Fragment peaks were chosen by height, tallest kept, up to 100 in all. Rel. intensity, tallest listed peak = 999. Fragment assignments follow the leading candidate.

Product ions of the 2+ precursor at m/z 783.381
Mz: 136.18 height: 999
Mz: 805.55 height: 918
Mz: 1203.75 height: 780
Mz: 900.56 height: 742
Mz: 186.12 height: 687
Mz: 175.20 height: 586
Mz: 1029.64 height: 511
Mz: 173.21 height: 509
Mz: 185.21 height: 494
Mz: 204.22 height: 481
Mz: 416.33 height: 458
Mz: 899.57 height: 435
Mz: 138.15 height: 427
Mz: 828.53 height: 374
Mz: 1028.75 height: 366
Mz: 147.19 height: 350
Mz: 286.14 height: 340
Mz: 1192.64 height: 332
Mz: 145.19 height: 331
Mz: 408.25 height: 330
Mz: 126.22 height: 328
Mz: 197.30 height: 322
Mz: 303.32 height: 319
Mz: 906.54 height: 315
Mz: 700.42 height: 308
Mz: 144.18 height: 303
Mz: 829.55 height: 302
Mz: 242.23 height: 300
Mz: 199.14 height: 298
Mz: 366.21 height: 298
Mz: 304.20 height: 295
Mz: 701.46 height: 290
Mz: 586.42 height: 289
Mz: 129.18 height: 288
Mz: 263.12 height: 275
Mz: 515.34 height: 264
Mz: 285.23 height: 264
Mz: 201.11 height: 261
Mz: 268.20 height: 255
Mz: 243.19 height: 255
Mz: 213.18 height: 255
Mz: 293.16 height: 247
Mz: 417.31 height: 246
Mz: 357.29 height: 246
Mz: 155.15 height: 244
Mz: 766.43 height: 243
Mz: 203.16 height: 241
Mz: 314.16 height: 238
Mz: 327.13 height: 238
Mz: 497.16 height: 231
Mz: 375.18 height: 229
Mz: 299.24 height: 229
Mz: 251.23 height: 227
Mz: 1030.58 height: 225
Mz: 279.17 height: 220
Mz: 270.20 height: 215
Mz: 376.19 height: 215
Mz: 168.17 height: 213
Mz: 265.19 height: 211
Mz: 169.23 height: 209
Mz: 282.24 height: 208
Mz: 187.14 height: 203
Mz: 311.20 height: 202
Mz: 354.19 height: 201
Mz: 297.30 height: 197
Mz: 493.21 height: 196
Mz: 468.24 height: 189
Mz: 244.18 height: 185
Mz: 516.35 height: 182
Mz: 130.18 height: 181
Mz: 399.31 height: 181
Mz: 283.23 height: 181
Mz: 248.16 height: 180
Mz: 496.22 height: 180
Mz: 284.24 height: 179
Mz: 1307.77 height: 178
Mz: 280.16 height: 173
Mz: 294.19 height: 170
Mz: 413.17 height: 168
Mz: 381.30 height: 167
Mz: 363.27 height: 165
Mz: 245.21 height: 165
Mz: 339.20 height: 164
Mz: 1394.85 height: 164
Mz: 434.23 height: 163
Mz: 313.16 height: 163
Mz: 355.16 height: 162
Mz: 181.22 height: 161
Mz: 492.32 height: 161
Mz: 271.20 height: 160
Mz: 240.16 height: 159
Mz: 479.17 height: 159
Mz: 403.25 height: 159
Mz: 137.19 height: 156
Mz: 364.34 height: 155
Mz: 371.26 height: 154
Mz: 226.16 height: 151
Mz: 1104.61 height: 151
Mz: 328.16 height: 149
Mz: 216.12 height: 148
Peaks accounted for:
175.20: y_1
303.32: y_2
416.33: y_3
515.34: y_4
586.42: y_5
700.42: y_6
828.53: y_7
899.57: y_8
1028.75: y_9
173.21: b_2
375.18: b_4
285.23: y_2-H2O
399.31: y_3-NH3
155.15: b_2-H2O
242.23: b_3-H2O
357.29: b_4-H2O
145.19: a_2
136.18: immonium Y
Putative peptide: ATSDYEAQNAVLQR [secure]
Modifications: none | Molecular formula: C65H104N20O25 | Theoretical neutral mass: 1564.7481 Da | Matched intensity: 24% | Bonds covered: 11 of 13 | Protein's organism: Apis mellifera | Stretches of unproven order: A1-T2, S3-D4

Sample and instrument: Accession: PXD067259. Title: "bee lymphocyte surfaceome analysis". Sample source (organism): Apis mellifera. The study maps the cell surface proteome (surfaceome) of honey bee hemocytes to catalogue proteins that mediate immune cell interactions. Hemocytes were shaved with trypsin to release surface peptides, which were analysed by shotgun proteomics alongside transcriptomics. Hemolymph hemocytes pelleted, washed with EDTA-DPBS or EDTA-ABC, cell-surface shaving with trypsin 1 h at 37°C, supernatant further digested 16 h, Omix tip cleanup; nano LC (uPAC column) on Orbitrap Exploris 240, 60 min DDA shotgun. Sample details: material: hemocytes; extract: cell-surface tryptic shaving peptides. Digestion enzyme: trypsin. Fragmentation by HCD; spectra measured on Orbitrap Exploris 240. MS2 resolution: low (0.5 m/z tolerance).